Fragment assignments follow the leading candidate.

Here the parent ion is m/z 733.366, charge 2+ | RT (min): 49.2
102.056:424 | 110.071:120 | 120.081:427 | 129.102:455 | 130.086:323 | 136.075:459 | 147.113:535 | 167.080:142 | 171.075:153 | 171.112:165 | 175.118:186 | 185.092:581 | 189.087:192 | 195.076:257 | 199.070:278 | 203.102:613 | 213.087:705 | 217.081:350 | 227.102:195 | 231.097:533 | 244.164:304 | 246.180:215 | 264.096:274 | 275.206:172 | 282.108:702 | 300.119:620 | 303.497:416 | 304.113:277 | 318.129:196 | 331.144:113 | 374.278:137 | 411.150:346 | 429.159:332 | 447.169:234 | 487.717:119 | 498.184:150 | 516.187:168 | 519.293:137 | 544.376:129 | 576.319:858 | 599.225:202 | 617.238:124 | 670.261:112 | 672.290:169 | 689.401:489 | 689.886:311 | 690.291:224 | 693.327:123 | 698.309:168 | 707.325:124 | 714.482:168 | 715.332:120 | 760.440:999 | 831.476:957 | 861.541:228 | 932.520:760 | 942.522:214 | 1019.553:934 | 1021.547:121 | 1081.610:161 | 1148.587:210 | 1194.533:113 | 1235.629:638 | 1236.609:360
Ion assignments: {"147.113": "y1", "246.180": "y2", "519.293": "y4", "576.319": "y5", "689.401": "y6", "760.440": "y7", "831.476": "y8", "932.520": "y9", "1019.553": "y10", "1148.587": "y11", "1235.629": "y12", "231.097": "b2", "318.129": "b3", "447.169": "b4", "129.102": "y1-H2O", "130.086": "y1-NH3", "213.087": "b2-H2O", "300.119": "b3-H2O", "429.159": "b4-H2O", "516.187": "b5-H2O", "617.238": "b6-H2O", "102.056": "a1", "203.102": "a2", "171.075": "internal-TS-H2O", "171.112": "internal-LG", "189.087": "internal-TS", "199.070": "internal-SE-H2O", "217.081": "internal-SE", "304.113": "internal-SES", "331.144": "internal-LGC[Carbamidomethyl]"}
Likeliest peptide: [Acetyl]-STSESTAALGC[Carbamidomethyl]LVK (prob. 85%)
Modified residues: acetylation on the N-terminus and carbamidomethylation on C11
Elemental formula: C60H104N16O24S
Monoisotopic mass: 1464.7130 Da
Matched intensity: 62%
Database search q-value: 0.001
Observed mass: 1464.717 Da
Stretches of unproven order: S1-T2, C11-L12

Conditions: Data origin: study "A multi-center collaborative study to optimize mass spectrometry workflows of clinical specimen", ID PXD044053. The sample originates from Homo sapiens. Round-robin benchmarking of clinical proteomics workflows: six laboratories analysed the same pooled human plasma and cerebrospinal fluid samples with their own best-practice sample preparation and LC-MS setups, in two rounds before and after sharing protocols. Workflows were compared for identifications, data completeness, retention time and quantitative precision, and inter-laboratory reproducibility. The proteins had been digested by trypsin. Note that fragmentation was by HCD.